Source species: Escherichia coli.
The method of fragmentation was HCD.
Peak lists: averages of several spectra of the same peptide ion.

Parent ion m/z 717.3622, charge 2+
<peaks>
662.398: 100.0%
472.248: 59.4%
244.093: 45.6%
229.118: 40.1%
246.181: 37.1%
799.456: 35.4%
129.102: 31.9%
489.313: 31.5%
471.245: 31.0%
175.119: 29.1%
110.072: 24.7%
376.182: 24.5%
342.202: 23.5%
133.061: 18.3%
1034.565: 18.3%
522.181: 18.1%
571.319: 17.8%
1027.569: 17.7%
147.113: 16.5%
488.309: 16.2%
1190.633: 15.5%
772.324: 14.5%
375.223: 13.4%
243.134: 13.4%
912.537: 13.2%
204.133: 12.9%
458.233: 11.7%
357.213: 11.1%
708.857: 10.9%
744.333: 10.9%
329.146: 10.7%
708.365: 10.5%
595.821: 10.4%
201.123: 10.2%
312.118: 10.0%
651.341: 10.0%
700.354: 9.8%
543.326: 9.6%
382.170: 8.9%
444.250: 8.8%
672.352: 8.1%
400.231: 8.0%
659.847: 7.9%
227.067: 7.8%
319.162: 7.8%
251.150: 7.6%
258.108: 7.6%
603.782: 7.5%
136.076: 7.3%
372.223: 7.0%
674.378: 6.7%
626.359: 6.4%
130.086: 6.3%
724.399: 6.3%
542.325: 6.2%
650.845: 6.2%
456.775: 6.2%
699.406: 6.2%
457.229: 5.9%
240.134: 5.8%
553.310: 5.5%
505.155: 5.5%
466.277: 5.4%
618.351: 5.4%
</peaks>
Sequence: DQYDLHPVYKR
ID confidence: 99%
Elemental formula: C65H96N18O19
Calculated mass: 1432.7099 Da
Share of listed intensity explained: 45%
Bonds covered: 8 of 10
Order taken from the database: P7-V8, Y9-K10
Labelled peaks: 175.119 = y1 +R; 466.277 = y3 +YK; 662.398 = y5 +PV; 799.456 = y6 +H; 400.231 = y6^2+; 912.537 = y7 +L; 456.775 = y7^2+; 1027.569 = y8 +D; 1190.633 = y9 +Y; 595.821 = y9^2+; 659.847 = y10^2+ +Q; 244.093 = b2 +DQ; 522.181 = b4 +YD; 772.324 = b6 +LH; 650.845 = y10-H2O^2+; 651.341 = y10-NH3^2+; 227.067 = b2-NH3; 505.155 = b4-NH3; 744.333 = a6; 201.123 = internal DL-CO; 229.118 = internal DL; 251.150 = internal LH; 110.072 = H immonium; 136.076 = Y immonium